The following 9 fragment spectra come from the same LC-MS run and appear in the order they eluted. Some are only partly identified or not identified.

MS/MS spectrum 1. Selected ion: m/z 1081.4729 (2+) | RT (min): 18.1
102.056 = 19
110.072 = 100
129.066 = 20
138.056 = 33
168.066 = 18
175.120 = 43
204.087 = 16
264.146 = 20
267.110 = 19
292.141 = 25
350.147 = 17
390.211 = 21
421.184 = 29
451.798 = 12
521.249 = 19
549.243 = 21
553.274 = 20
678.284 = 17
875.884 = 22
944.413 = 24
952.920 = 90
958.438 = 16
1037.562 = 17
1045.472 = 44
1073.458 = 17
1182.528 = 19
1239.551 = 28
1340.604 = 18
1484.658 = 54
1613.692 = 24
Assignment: GAEPGHEGSTGHSYNQYSQR
Match probability: 99%
Lower-ranked matches: none
PTMs: none
Chemical formula: C89H128N30O34
Bonds covered: 13 of 19
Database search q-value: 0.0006
Peak labels: 102.056 immonium E | 110.072 immonium H | 129.066 b_2 | 175.120 y_1 | 267.110 int(HE) | 292.141 int(PGH) | 390.211 y_3 | 421.184 int(EPGH) | 521.249 a_6 | 549.243 b_6 | 553.274 y_4 | 678.284 b_7 | 875.884 y_15^2 | 944.413 y_17-17^2 | 952.920 y_17^2 | 958.438 y_7 | 1045.472 y_8 | 1182.528 y_9 | 1239.551 y_10 | 1340.604 y_11 | 1484.658 y_13 | 1613.692 y_14

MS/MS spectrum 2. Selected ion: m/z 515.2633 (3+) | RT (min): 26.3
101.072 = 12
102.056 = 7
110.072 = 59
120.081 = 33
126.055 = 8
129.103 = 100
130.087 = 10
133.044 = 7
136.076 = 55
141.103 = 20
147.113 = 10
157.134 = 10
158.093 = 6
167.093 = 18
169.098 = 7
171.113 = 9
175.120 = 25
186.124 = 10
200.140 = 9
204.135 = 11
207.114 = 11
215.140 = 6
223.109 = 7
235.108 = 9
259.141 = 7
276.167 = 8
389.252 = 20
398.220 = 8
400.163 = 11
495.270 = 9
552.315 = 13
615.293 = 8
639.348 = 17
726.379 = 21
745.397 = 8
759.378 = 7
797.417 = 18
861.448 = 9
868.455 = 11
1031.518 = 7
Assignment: SKDFHLFSSPH(cam)GK
Match probability: 40%
Lower-ranked matches: none
Peak labels: 110.072 immonium H | 120.081 immonium F | 129.103 y_1-18 | 130.087 y_1-17 | 147.113 y_1 | 186.124 y_2-18 | 204.135 y_2 | 398.220 y_3 | 400.163 int(DFH) | 495.270 y_4 | 615.293 b_5

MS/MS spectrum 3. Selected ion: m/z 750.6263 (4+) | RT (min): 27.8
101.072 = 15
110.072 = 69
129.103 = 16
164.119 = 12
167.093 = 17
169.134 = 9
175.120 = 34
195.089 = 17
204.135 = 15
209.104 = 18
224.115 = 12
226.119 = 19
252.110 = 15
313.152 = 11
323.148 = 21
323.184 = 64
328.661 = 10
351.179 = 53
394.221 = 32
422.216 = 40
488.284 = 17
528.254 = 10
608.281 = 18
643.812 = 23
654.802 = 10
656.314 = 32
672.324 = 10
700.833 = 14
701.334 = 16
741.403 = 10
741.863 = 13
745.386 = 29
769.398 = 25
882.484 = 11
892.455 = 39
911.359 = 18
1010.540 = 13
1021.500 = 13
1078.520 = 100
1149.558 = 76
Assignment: RQDQQIIQPQSPVAVGQSKPGC(cam)YDN(deam)GK
Match probability: 85%
Lower-ranked matches: none
PTMs: carbamidomethylation on C22 and deamidation on N25
Chemical formula: C126H203N39O44S
Bonds covered: 7 of 26
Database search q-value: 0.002
Taxon: Equus caballus
Peak labels: 101.072 immonium Q | 129.103 y_1-18 | 204.135 y_2 | 328.661 b_5^2 | 528.254 b_4 | 656.314 b_5 | 741.403 a_6 | 769.398 b_6 | 882.484 b_7 | 911.359 y_8 | 1010.540 b_8

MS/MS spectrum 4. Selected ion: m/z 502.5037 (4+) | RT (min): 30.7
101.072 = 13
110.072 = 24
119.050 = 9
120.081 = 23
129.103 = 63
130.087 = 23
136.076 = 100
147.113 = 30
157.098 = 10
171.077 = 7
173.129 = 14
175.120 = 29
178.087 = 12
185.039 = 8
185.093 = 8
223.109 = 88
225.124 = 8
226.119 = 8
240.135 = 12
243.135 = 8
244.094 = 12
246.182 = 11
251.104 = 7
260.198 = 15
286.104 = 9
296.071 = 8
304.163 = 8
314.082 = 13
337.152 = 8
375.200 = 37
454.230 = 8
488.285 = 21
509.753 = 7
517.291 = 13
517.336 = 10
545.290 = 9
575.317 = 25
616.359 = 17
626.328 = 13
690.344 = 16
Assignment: SYQDKVPSTDFLHNEVK
Match probability: 80%
Lower-ranked matches: none
Peak labels: 101.072 immonium Q | 110.072 immonium H | 120.081 immonium F | 129.103 y_1-18 | 130.087 y_1-17 | 136.076 immonium Y | 147.113 y_1 | 157.098 int(PS-28) | 185.093 int(PS) | 223.109 a_2 | 244.094 int(QD) | 246.182 y_2 | 251.104 b_2 | 626.328 y_5

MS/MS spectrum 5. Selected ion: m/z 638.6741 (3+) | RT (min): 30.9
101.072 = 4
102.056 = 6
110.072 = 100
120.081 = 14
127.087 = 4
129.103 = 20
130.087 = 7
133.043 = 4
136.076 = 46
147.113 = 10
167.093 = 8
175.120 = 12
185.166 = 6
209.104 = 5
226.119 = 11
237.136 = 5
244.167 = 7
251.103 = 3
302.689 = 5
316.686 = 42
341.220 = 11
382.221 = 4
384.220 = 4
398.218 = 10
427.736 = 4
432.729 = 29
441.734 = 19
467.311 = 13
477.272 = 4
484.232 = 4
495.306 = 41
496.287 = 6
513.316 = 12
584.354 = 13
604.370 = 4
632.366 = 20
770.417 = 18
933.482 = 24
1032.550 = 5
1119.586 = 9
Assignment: (cam)-RPAIHYSVYGEAPQIR
Match probability: 65%
Lower-ranked matches: none
Peak labels: 101.072 immonium Q | 102.056 immonium E | 110.072 immonium H | 136.076 immonium Y | 175.120 y_1 | 226.119 int(PQ) | 251.103 int(YS) | 316.686 b_5^2 | 382.221 b_3 | 398.218 b_6^2 | 432.729 b_7-18^2 | 441.734 b_7^2 | 467.311 a_4 | 495.306 b_4 | 496.287 y_4-17 | 513.316 y_4 | 584.354 y_5 | 604.370 a_5 | 632.366 b_5 | 770.417 y_7 | 933.482 y_8 | 1032.550 y_9 | 1119.586 y_10

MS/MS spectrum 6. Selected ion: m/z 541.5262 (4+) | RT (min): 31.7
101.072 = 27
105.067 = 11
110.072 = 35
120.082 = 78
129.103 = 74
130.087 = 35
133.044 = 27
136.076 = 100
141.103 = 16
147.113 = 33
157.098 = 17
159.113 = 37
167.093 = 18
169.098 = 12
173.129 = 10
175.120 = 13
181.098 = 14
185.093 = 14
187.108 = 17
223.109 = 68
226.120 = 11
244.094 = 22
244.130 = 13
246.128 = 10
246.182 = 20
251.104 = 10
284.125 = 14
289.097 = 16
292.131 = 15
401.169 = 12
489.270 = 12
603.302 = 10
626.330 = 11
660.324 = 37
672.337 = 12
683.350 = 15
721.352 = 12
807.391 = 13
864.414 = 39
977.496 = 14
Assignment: VSYQDKVPSTDFLH(cam)NEVK
Match probability: 35%
Lower-ranked matches: none
Peak labels: 101.072 immonium Q | 110.072 immonium H | 120.082 immonium F | 129.103 y_1-18 | 130.087 y_1-17 | 136.076 immonium Y | 147.113 y_1 | 157.098 int(PS-28) | 159.113 a_2 | 169.098 b_2-18 | 185.093 int(PS) | 187.108 b_2 | 223.109 int(SY-28) | 244.094 int(QD) | 244.130 int(DK) | 246.182 y_2 | 251.104 int(SY) | 292.131 int(YQ) | 401.169 int(PSTD) | 489.270 y_4 | 672.337 y_11^2 | 683.350 y_5 | 721.352 b_6

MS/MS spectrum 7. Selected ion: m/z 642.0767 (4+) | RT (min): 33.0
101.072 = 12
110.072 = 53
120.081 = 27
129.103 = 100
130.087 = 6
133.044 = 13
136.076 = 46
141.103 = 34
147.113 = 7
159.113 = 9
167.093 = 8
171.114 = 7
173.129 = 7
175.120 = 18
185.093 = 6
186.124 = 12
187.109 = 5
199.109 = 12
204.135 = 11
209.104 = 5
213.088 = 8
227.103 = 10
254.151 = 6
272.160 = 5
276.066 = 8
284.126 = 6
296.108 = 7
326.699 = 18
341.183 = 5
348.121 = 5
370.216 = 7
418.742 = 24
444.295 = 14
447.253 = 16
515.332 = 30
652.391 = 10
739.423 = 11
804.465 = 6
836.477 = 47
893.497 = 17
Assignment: KSVDEYK(cam)DC(cam)YLASIPSHAVVAR
Match probability: 10%
Lower-ranked matches: KSVDE(cam)YKDC(cam)YLASIPSHAVVAR, probability 5%; KSVDEYKD(cam)C(cam)YLASIPSHAVVAR, probability 5%; KSVD(cam)EYKDC(cam)YLASIPSHAVVAR, probability 5%
Peak labels, taking the likeliest candidate: 110.072 immonium H | 133.044 immonium C(cam) | 136.076 immonium Y | 159.113 int(SV-28) | 171.114 int(AV) | 175.120 y_1 | 185.093 int(PS) | 187.109 int(SV) | 199.109 b_2-17 | 209.104 int(HA) | 254.151 int(LAS-18) | 272.160 int(LAS) | 276.066 int(DC(cam)) | 326.699 y_6^2 | 370.216 y_7^2 | 418.742 y_8^2 | 444.295 y_4 | 515.332 y_5 | 652.391 y_6 | 739.423 y_7 | 836.477 y_8

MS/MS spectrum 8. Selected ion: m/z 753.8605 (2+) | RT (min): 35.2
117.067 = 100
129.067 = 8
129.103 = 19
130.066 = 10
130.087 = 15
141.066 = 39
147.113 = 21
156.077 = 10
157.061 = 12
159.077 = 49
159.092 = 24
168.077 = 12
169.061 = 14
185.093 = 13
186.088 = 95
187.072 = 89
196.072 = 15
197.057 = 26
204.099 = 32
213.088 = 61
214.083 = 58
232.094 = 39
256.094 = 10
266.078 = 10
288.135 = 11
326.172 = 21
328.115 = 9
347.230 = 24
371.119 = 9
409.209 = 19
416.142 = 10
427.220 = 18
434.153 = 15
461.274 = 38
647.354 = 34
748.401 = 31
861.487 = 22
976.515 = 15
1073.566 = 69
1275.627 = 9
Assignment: (cam)-SSSDPDLTWNSLK
Match probability: 70%
Lower-ranked matches: none
Peak labels: 117.067 a_1 | 129.103 y_1-18 | 130.087 y_1-17 | 147.113 y_1 | 159.092 immonium W | 185.093 int(DP-28) | 204.099 a_2 | 213.088 int(DP) | 214.083 b_2-18 | 232.094 b_2 | 288.135 int(TW) | 326.172 int(PDL) | 328.115 int(DPD) | 347.230 y_3 | 416.142 b_4-18 | 427.220 int(PDLT) | 434.153 b_4 | 461.274 y_4 | 647.354 y_5 | 748.401 y_6 | 861.487 y_7 | 976.515 y_8 | 1073.566 y_9 | 1275.627 y_11

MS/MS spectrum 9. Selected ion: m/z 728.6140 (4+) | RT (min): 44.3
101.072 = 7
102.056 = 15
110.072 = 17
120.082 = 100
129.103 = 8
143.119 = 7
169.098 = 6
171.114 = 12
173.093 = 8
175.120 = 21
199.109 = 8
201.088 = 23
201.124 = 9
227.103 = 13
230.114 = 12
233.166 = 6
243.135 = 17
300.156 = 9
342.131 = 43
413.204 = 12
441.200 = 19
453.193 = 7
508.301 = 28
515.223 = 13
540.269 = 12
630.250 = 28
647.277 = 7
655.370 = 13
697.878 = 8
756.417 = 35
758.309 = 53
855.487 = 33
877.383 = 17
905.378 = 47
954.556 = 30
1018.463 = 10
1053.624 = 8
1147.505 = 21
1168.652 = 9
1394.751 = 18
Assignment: (cam)-REGDDQFLEVAEAPEDVVVTFPVHR
Match probability: 55%
Lower-ranked matches: RE(cam)GDDQFLEVAEAPEDVVVTFPVHR, probability 10%; REGD(cam)DQFLEVAEAPEDVVVTFPVHR, probability 5%
Peak labels, taking the likeliest candidate: 101.072 immonium Q | 102.056 immonium E | 110.072 immonium H | 120.082 immonium F | 143.119 int(VA-28) | 169.098 int(AP) | 171.114 int(VA) | 173.093 int(AE-28) | 175.120 y_1 | 199.109 int(PE-28) | 201.088 int(AE) | 201.124 int(VT) | 227.103 int(PE) | 243.135 int(LE) | 300.156 int(EVA) | 342.131 int(PED) | 441.200 int(PEDV) | 453.193 b_7^2 | 508.301 y_4 | 515.223 b_4 | 540.269 int(PEDVV) | 630.250 b_5 | 655.370 y_5 | 697.878 y_12^2 | 756.417 y_6 | 758.309 b_6 | 855.487 y_7 | 877.383 a_7 | 905.378 b_7 | 954.556 y_8 | 1018.463 b_8 | 1053.624 y_9 | 1147.505 b_9 | 1168.652 y_10 | 1394.751 y_12

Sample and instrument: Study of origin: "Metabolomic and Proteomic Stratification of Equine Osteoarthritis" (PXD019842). The sample was prepared from Equus caballus. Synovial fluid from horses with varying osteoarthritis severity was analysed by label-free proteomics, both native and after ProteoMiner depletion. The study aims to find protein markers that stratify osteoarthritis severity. Conditions of this sample: material: synovial fluid; extract: native (no depletion). Digestion was done with trypsin. The instrument used was Q Exactive.